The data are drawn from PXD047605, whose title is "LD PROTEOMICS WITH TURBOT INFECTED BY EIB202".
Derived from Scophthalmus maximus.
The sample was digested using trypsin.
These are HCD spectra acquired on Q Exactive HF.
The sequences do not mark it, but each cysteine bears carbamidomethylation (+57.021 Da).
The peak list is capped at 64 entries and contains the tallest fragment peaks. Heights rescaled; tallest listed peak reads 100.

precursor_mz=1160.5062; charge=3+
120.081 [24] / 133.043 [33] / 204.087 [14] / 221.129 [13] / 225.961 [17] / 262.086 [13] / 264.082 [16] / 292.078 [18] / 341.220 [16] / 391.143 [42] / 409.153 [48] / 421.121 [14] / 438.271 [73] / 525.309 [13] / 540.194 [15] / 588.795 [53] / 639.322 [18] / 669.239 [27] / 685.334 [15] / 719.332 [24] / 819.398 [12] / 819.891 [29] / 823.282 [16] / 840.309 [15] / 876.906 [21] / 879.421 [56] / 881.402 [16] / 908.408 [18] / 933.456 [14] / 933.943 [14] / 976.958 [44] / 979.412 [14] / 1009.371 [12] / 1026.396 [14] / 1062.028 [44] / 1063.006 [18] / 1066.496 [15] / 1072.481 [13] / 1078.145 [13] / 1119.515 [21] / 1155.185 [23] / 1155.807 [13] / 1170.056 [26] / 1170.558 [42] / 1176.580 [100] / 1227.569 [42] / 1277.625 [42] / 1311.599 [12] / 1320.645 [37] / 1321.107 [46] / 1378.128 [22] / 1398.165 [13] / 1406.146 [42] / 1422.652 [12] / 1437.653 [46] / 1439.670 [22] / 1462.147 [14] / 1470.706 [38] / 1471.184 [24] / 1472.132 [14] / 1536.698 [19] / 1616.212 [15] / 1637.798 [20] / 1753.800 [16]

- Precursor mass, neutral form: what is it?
  The value is 3478.497 Da, the product of (m/z − 1.00728) and 3.

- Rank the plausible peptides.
  FTCMEGNWDTN(+0.98)GLSLDSICTPTVGHCSPPPK
Confidence: 0.98

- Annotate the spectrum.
  1176.58 = y11; 438.27 = y4; 879.42 = y8; 588.80 = y11²⁺; 409.15 = b3; 1437.65 = y13; 1062.03 = y20²⁺; 976.96 = y18²⁺; 1227.57 = y23²⁺; 391.14 = b3-H2O; 1277.63 = y12; 1406.15 = y26²⁺; 1170.56 = y22²⁺ M+1; 133.04 = immonium C(cam); 669.24 = b5; 1170.06 = y22²⁺; 719.33 = y13²⁺; 120.08 = immonium F; 1119.52 = y21²⁺; 876.91 = y16²⁺; 1637.80 = y15; 292.08 = internal-CM; 639.32 = y12²⁺; 341.22 = y3; 823.28 = b7-NH3; 264.08 = internal-CM-CO; 1616.21 = y29²⁺; 840.31 = b7; 685.33 = y6; 540.19 = b4; 421.12 = internal-CME; 1462.15 = y27-NH3²⁺; 933.46 = y17²⁺; 1026.40 = b8; 262.09 = internal-TC; 525.31 = y5; 221.13 = a2; 1311.60 = y24-H2O²⁺; 819.40 = y15²⁺; 1009.37 = b8-NH3

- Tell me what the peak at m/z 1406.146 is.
  The signal at m/z 1406.146 corresponds to y26²⁺, namely the last 26 residues (GNWDTNGLSLDSICTPTVGHCSPPPK), charge 2+.